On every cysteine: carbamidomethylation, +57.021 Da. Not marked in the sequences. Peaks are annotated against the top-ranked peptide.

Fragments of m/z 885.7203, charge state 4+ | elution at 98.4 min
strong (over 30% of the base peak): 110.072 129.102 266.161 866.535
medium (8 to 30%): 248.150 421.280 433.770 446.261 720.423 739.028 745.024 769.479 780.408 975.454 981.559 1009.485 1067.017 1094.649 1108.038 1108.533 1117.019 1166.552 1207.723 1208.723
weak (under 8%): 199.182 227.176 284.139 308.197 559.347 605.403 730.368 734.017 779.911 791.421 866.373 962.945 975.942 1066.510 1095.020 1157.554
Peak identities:
* 446.261 = y4
* 559.347 = y5 +I
* 769.479 = y7 +PL
* 866.535 = y8 +P
* 433.770 = y8^2
* 981.559 = y9 +D
* 1094.649 = y10 +L
* 1207.723 = y11 +L
* 266.161 = b2 +HK
* 791.421 = b6
* 730.368 = b12^2
* 779.911 = b13^2 +V
* 1009.485 = b17^2
* 1066.510 = b18^2 +N
* 1117.019 = b19^2 +T
* 745.024 = b19^3
* 1166.552 = b20^2 +V
* 129.102 = y1-H2O
* 248.150 = b2-H2O
* 1108.038 = b19-H2O^2
* 1108.533 = b19-NH3^2
* 1157.554 = b20-H2O^2
* 199.182 = int LL-CO
* 227.176 = int LL
* 284.139 = int PW
* 308.197 = int PPL
* 421.280 = int PPLI
* 605.403 = int PPLIAL
* 110.072 = imm H
* 780.408 = b13^2 13C
* 1067.017 = b18^2 13C
* 1208.723 = y11 13C
Proposed peptides:
1. HKPWLEPTYHGIVTENDNTVLLDPPLIALDK picked at isotope +1 90%
Mods: none
Chemical formula: C163H252N40O48
Share of listed intensity explained: 89%
Bond coverage: 14 of 30
Protein match: Calsyntenin-1 (CLSTN1, O94985)
Species: Homo sapiens
Precursor neutral mass: 3538.852 Da (M+1 peak)

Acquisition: Taxonomy: Homo sapiens. Label-free quantitative proteomics of cerebrospinal fluid from patients with neuronopathic (type 3) Gaucher disease compared with age-matched controls, to find markers of brain pathology. Each subject's CSF was injected in technical triplicate. Sample details: material: cerebrospinal fluid; method: label-free nanoLC-MS/MS, Q Exactive DDA Top12. Precursor fragmentation: HCD.